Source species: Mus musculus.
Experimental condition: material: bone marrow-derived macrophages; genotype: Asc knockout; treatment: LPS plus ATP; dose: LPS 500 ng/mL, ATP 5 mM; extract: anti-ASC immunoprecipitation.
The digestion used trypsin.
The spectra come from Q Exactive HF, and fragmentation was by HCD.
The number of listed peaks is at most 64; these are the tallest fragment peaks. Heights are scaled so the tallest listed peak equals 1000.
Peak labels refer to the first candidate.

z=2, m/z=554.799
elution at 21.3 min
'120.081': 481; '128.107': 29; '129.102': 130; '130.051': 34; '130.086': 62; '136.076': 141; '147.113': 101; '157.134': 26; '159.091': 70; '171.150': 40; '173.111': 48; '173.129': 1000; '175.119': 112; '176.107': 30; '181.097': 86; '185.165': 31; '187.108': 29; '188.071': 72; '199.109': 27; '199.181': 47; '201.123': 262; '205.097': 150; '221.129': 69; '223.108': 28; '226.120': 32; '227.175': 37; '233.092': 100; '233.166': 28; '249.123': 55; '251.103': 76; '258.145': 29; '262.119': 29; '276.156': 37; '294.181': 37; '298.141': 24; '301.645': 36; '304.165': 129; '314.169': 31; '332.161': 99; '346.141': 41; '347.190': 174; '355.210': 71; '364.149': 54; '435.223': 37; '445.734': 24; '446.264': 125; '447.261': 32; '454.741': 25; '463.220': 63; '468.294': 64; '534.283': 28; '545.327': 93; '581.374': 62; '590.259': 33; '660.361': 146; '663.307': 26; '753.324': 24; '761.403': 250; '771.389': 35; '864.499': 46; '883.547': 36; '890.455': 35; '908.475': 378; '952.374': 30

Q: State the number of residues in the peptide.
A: It contains 10 residues.

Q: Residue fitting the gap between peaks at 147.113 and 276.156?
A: Measured gap 129.043 versus residue mass 129.043: a match to glutamate (E).

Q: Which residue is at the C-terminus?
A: K, that is, lysine.

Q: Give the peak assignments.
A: imm. F = 120.081; y1-H2O = 129.102; y1-NH3 = 130.086; y1 = 147.113; a2 = 173.129; b2 = 201.123; FT-CO internal = 221.129; FT internal = 249.123; y2-H2O = 258.145; y2 = 276.156; DVV internal = 314.169; FTD-H2O internal = 346.141; y3 = 347.190; FTD internal = 364.149; y8-H2O^2 = 445.734; y4 = 446.264; y8^2 = 454.741; FTDV internal = 463.220; y5 = 545.327; y6 = 660.361; y7 = 761.403; y8-H2O = 890.455; y8 = 908.475

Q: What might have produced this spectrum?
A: {"SLFTDVVAEK": "confident"}

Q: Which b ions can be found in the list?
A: b2.

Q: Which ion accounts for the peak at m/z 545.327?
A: Peak m/z 545.327 -> y5: the last 5 residues (VVAEK), charge 1+.